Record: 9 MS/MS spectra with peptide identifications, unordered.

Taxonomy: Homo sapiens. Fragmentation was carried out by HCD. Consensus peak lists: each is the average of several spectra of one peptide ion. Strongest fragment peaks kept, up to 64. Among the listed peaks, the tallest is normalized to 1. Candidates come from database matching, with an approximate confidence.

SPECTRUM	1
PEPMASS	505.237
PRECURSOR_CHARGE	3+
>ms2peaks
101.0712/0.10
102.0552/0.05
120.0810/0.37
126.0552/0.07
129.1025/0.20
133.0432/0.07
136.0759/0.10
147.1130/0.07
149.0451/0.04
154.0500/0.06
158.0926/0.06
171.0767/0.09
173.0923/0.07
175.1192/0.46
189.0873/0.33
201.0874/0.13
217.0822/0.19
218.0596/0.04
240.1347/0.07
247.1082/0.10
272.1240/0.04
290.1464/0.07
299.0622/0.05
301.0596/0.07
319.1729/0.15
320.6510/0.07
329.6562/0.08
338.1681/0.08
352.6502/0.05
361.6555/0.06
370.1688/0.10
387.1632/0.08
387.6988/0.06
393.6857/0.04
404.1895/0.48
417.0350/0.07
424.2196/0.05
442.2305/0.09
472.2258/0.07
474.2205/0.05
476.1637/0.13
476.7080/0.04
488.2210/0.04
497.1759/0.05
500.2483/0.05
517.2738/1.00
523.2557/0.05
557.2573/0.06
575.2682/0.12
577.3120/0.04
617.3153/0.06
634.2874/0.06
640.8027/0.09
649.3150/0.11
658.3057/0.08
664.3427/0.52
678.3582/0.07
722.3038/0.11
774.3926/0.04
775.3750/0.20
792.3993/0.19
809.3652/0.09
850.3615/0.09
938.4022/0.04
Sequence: SEKETM[+15.9949]QFLNDR, confident, 99%
Monoisotopic mass: 1512.6879 Da | Order taken from the database: S1-E2
Assigned peaks:
y_4	517.2738
y_5	664.3427
y_3	404.1895
y_1	175.1192
imm F	120.0810
a_2	189.0873
y_6-NH3	775.3750
b_2	217.0822
y_6	792.3993
b_5	575.2682
b_6	722.3038
y_10 2+	649.3150
imm Q	101.0712
b_7	850.3615
y_10-NH3 2+	640.8027
y_3-NH3	387.1632
b_6-CH4SO	658.3057
y_2	290.1464
b_3 2+	173.0923
y_1-NH3	158.0926
y_10-CH4SO 2+	617.3153
b_5-H2O	557.2573
y_6-H2O 2+	387.6988
b_6 2+	361.6555
b_4	474.2205
imm E	102.0552
y_4-NH3	500.2483
b_6-H2O 2+	352.6502
y_6-H2O	774.3926

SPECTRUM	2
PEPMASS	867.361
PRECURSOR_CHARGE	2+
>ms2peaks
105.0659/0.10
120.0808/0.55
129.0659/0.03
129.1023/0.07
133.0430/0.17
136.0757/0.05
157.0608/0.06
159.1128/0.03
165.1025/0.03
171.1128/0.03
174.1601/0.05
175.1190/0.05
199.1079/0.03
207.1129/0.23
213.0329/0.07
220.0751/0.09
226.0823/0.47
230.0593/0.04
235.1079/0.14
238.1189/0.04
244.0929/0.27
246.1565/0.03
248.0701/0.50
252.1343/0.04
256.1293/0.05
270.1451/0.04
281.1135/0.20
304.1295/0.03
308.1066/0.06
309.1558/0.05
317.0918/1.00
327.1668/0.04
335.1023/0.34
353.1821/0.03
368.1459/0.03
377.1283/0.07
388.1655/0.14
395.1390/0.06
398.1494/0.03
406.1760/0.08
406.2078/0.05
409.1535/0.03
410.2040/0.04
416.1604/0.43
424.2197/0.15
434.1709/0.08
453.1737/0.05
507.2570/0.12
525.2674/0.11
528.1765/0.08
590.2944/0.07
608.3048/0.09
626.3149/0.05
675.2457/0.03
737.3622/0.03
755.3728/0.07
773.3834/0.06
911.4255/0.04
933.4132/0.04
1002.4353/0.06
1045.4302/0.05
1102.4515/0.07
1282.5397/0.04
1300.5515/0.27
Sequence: SC[+57.0215]SVPTGPATTFC[+57.0215]SFD, confident, 99%
Monoisotopic mass: 1732.7073 Da | Order taken from the database: S1-C2, P5-T6, P8-T11, F15-D16
Assigned peaks:
b_3-H2O	317.0918
imm F	120.0808
b_2	248.0701
b_4-H2O	416.1604
b_3	335.1023
y_12	1300.5515
internal SF-CO	207.1129
y_2	281.1135
imm C(cam)	133.0430
internal PTGPA	424.2197
internal SF	235.1079
internal PTGPAT	525.2674
a_2	220.0751
a_4	406.1760
b_4	434.1709
y_4	528.1765
y_10	1102.4515
internal FC[+57.0215]S-H2O	377.1283
internal FC[+57.0215]S	395.1390
internal FC[+57.0215]	308.1066
y_9	1045.4302
internal PTG	256.1293
internal PTG-H2O	238.1189
internal TGPA	327.1668
b_2-H2O	230.0593
y_12-H2O	1282.5397
internal PAT-H2O	252.1343
internal PAT	270.1451
internal PT	199.1079
y_3	368.1459
internal TFC[+57.0215]	409.1535
internal PTGP	353.1821
y_5	675.2457
internal PT-CO	171.1128

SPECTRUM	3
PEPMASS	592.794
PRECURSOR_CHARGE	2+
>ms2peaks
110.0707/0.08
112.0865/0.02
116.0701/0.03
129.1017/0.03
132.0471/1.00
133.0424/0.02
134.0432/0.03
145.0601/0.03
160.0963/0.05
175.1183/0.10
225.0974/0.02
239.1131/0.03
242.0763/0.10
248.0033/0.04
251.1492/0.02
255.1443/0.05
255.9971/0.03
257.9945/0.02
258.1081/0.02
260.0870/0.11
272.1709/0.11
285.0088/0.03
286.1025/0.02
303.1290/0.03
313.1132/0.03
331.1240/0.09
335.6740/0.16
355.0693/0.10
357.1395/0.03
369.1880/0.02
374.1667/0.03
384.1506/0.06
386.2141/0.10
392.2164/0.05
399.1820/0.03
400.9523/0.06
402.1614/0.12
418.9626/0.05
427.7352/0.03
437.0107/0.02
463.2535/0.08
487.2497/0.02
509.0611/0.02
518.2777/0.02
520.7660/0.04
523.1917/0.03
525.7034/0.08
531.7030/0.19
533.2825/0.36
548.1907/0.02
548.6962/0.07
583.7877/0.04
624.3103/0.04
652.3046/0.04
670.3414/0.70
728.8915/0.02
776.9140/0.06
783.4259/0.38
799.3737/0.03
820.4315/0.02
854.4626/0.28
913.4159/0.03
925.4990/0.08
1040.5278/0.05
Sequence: GSDAALHFNPR, confident, 99%
Monoisotopic mass: 1183.5734 Da | Order taken from the database: G1-S2
Assigned peaks:
y_5	670.3414
y_6	783.4259
y_4	533.2825
y_7	854.4626
y_5 2+	335.6740
b_5	402.1614
b_3	260.0870
y_2	272.1709
y_1	175.1183
b_3-H2O	242.0763
y_3	386.2141
b_4	331.1240
imm H	110.0707
y_8 2+	463.2535
y_8	925.4990
b_5-H2O	384.1506
y_6 2+	392.2164
y_2-NH3	255.1443
y_9	1040.5278
b_7	652.3046
precursor-H2O 2+	583.7877
a_7	624.3103
y_9 2+	520.7660
a_5	374.1667
a_4	303.1290
y_7 2+	427.7352
b_2	145.0601
b_4-H2O	313.1132
internal HFN	399.1820
b_9	913.4159
b_8	799.3737
y_3-NH3	369.1880
internal LH	251.1492
imm R-NH3	112.0865
internal DAA	258.1081

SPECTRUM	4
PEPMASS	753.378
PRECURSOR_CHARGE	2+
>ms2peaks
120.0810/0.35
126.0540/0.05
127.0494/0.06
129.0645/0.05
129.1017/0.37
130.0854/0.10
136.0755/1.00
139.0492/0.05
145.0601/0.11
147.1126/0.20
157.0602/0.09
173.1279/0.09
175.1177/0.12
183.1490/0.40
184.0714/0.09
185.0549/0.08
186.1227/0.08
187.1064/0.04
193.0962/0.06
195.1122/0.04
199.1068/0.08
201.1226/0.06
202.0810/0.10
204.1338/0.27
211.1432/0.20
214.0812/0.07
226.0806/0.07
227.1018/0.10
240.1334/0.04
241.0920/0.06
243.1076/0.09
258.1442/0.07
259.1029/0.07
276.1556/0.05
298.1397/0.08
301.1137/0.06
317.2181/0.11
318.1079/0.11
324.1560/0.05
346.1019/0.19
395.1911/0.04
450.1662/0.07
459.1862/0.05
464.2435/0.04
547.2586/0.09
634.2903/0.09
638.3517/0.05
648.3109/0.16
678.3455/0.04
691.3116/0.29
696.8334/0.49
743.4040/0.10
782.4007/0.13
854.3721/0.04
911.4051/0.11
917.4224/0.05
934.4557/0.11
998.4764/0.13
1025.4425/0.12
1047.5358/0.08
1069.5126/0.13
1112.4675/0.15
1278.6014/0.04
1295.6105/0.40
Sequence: LPPEASEGSSSFLGK, confident, 99%
Monoisotopic mass: 1504.7409 Da | Order taken from the database: P3-E4, S6-E7, G8-S9, S10-F12
Assigned peaks:
y_14 2+	696.8334
a_2	183.1490
y_13	1295.6105
y_1-H2O	129.1017
imm F	120.0810
y_2	204.1338
b_2	211.1432
y_1	147.1126
y_13 2+	648.3109
y_11	1069.5126
y_8	782.4007
y_10	998.4764
y_3	317.2181
y_1-NH3	130.0854
internal PEA	298.1397
y_2-H2O	186.1227
internal PPE	324.1560
y_6	638.3517
y_2-NH3	187.1064
internal PPEA	395.1911

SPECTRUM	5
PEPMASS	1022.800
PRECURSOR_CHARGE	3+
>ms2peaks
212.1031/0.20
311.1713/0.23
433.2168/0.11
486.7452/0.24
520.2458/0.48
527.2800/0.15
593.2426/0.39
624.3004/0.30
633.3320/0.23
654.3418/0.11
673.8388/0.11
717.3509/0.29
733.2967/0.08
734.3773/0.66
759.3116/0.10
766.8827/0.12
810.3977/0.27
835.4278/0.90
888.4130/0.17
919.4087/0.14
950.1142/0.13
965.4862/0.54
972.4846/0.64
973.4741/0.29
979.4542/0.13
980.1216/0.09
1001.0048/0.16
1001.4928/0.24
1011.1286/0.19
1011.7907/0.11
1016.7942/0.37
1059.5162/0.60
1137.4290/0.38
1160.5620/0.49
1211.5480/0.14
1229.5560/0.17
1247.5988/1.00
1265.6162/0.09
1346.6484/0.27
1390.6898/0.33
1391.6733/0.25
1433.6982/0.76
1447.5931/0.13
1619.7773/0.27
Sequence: EESRMSGEC[+57.0215]APNVSVSVSTSHTTISGGGSR, confident, 99%
Monoisotopic mass: 3065.3778 Da | Order taken from the database: E1-C9, P11-V13, G26-R30
Assigned peaks:
y_13	1247.5988
y_9	835.4278
y_15	1433.6982
y_8	734.3773
y_10	972.4846
y_11	1059.5162
y_20 2+	965.4862
y_12	1160.5620
y_6	520.2458
b_10	1137.4290
precursor-H2O 3+	1016.7942
y_13 2+	624.3004
y_10 isotope	973.4741
y_15 2+	717.3509
y_14	1346.6484
y_17	1619.7773
y_17 2+	810.3977
y_10 2+	486.7452
y_21 2+ isotope	1001.4928
y_7	633.3320
internal PNV	311.1713
internal PN	212.1031
y_21 2+	1001.0048
b_13	1447.5931
y_16 2+	766.8827
y_5	433.2168
y_14 2+	673.8388
b_7-H2O	759.3116

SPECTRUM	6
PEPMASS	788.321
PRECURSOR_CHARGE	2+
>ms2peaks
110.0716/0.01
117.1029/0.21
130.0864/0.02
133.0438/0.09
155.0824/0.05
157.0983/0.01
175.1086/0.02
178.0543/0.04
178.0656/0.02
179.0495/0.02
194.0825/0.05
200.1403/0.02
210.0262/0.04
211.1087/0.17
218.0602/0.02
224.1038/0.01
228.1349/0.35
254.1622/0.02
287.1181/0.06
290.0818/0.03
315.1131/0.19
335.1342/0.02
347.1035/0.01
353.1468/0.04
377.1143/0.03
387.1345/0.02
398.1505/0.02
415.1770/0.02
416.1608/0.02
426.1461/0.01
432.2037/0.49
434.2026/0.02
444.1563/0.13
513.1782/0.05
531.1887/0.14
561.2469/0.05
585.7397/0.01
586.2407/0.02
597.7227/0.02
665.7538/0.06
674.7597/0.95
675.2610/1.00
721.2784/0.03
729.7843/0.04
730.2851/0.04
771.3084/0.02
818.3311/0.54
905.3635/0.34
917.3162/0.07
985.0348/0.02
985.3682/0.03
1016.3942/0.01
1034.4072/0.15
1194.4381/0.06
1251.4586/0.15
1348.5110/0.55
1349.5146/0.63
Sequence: VQPGC[+57.0215]ESPC[+57.0215]EPRC[+57.0215], confident, 99%
Monoisotopic mass: 1574.6276 Da | Order taken from the database: V1-Q2, P11-R12
Assigned peaks:
y_11 2+ isotope	675.2610
y_11 2+	674.7597
y_11 isotope	1349.5146
y_11	1348.5110
y_6	818.3311
y_3	432.2037
b_2	228.1349
y_7	905.3635
internal PGC[+57.0215]	315.1131
b_2-NH3	211.1087
y_8	1034.4072
y_10	1251.4586
internal PGC[+57.0215]ES	531.1887
internal PGC[+57.0215]E	444.1563
imm C(cam)	133.0438
y_9	1194.4381
y_11-H2O 2+	665.7538
y_4	561.2469
internal PG	155.0824
y_12-H2O 2+ isotope	730.2851
y_12-H2O 2+	729.7843
internal C[+57.0215]E	290.0818
y_5	721.2784
internal C[+57.0215]ES	377.1143
a_2	200.1403
y_1	179.0495
y_3-NH3	415.1770
internal PR	254.1622
internal PC[+57.0215]E	387.1345
internal GC[+57.0215]	218.0602
y_9 2+	597.7227
internal GC[+57.0215]E	347.1035
y_8-H2O	1016.3942

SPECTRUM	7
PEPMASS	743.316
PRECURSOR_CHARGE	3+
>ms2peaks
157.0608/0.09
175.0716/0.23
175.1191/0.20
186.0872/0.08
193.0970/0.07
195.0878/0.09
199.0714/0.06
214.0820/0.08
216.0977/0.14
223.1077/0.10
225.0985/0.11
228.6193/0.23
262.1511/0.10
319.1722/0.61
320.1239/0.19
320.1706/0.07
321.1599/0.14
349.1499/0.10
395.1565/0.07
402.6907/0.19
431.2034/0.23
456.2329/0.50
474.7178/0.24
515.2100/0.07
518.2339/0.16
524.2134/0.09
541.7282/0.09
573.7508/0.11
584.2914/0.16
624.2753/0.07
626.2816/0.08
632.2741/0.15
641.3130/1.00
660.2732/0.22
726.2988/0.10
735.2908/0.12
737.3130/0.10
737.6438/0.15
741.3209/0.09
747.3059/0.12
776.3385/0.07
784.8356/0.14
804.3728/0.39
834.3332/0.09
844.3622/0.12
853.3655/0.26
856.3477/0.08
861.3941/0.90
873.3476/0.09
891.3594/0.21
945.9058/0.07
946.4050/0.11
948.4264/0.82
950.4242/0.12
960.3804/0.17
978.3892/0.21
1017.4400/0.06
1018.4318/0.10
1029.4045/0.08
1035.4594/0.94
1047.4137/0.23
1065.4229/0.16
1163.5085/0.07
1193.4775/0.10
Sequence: SSYGQHSSGSSQSSGYGQHGSR, confident, 99%
Monoisotopic mass: 2226.9275 Da | Order taken from the database: none
Assigned peaks:
y_6	641.3130
y_10	1035.4594
y_8	861.3941
y_9	948.4264
y_3	319.1722
y_4	456.2329
y_7	804.3728
y_17 2+	853.3655
y_9 2+	474.7178
y_8 2+	431.2034
b_2	175.0716
b_11-H2O	1047.4137
y_4 2+	228.6193
b_6	660.2732
b_10	978.3892
b_9	891.3594
y_1	175.1191
b_3-H2O	320.1239
y_7 2+	402.6907
b_10-H2O	960.3804
b_11	1065.4229
y_10 2+	518.2339
y_5	584.2914
a_6	632.2741
precursor-NH3 3+	737.6438
y_6 2+	321.1599
internal SQ	216.0977
y_16 2+	784.8356
b_7	747.3059
y_8-NH3	844.3622
y_19 2+ isotope	946.4050
internal HS	225.0985
y_11-NH3 2+	573.7508
y_10-NH3	1018.4318
precursor-H2O 3+	737.3130
b_12	1193.4775
internal YGQ	349.1499
y_2	262.1511
b_9-H2O	873.3476
y_15 2+	741.3209
b_11-H2O 2+	524.2134
b_2-H2O	157.0608
b_8	834.3332
internal HG	195.0878
internal GQ	186.0872
b_4	395.1565
y_11	1163.5085
y_19 2+	945.9058
y_3 isotope	320.1706
y_10-H2O	1017.4400

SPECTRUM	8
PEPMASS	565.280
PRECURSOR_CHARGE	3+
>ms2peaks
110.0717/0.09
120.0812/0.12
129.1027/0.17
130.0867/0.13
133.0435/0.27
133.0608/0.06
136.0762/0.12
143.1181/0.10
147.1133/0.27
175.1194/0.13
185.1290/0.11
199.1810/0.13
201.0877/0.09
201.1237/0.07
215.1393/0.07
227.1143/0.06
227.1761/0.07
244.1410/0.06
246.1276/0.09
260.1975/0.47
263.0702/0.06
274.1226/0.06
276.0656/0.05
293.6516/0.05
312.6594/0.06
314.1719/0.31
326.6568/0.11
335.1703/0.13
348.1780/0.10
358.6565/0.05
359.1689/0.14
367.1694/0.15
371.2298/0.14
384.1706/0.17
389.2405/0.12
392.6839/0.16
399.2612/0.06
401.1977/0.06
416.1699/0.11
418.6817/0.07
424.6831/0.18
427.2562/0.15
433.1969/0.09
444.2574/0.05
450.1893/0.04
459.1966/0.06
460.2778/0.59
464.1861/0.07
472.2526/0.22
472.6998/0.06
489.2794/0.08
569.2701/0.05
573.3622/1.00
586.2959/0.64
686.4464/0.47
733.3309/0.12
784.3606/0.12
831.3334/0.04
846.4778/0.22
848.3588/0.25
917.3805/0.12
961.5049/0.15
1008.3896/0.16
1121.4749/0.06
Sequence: SRDLNM[+15.9949]DC[+57.0215]IIAEIK, confident, 99%
Monoisotopic mass: 1692.8175 Da | Order taken from the database: S1-R2
Assigned peaks:
y_5	573.3622
b_5	586.2959
y_4	460.2778
y_6	686.4464
y_2	260.1975
internal IAE	314.1719
y_1	147.1133
imm C(cam)	133.0435
b_7	848.3588
y_7	846.4778
b_4	472.2526
b_7 2+	424.6831
y_1-H2O	129.1027
b_8	1008.3896
b_6 2+	367.1694
internal IIAE	427.2562
y_8	961.5049
y_3-H2O	371.2298
b_3	359.1689
internal II-CO	199.1810
y_1-NH3	130.0867
b_7-CH4SO	784.3606
y_3	389.2405
b_6	733.3309
internal IA	185.1290
b_7-NH3 2+	416.1699
internal AE	201.0877
internal C[+57.0215]I-CO	246.1276
internal II	227.1761
b_2-NH3	227.1143
b_2	244.1410
internal M[+15.9949]D	263.0702
b_9	1121.4749
internal C[+57.0215]I	274.1226
internal DC[+57.0215]	276.0656
b_5-NH3	569.2701
b_5 2+	293.6516
b_6-NH3 2+	358.6565
a_4	444.2574
b_7-NH3	831.3334

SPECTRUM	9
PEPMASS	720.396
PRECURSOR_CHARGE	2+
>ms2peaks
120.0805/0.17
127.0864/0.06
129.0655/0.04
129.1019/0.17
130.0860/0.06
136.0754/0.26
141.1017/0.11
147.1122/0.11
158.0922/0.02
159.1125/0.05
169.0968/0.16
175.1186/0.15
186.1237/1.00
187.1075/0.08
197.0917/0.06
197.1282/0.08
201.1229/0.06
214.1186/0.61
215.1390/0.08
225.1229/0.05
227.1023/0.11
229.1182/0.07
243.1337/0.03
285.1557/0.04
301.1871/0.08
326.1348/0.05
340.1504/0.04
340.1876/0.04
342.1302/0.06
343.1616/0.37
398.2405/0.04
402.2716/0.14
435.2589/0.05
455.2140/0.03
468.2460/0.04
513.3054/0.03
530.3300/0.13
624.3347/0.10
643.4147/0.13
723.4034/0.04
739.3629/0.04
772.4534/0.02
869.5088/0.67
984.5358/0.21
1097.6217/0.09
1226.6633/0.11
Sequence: NVELDPEIQKVR, confident, 99%
Monoisotopic mass: 1438.7780 Da | Order taken from the database: N1-V2, K10-V11
Assigned peaks:
a_2	186.1237
y_7	869.5088
b_2	214.1186
b_3	343.1616
y_8	984.5358
y_1	175.1186
y_3	402.2716
y_5	643.4147
y_4	530.3300
internal PE	227.1023
y_10	1226.6633
b_11-H2O 2+	624.3347
y_9	1097.6217
internal EL-CO	215.1390
internal VE	229.1182
internal VE-CO	201.1229
b_2-NH3	197.0917
internal DPE	342.1302
y_7 2+	435.2589
internal EL-H2O	225.1229
b_3-NH3	326.1348
internal PEI	340.1876
internal PEIQ	468.2460
y_4-NH3	513.3054
internal ELDP	455.2140
internal EL	243.1337
y_1-NH3	158.0922
y_6	772.4534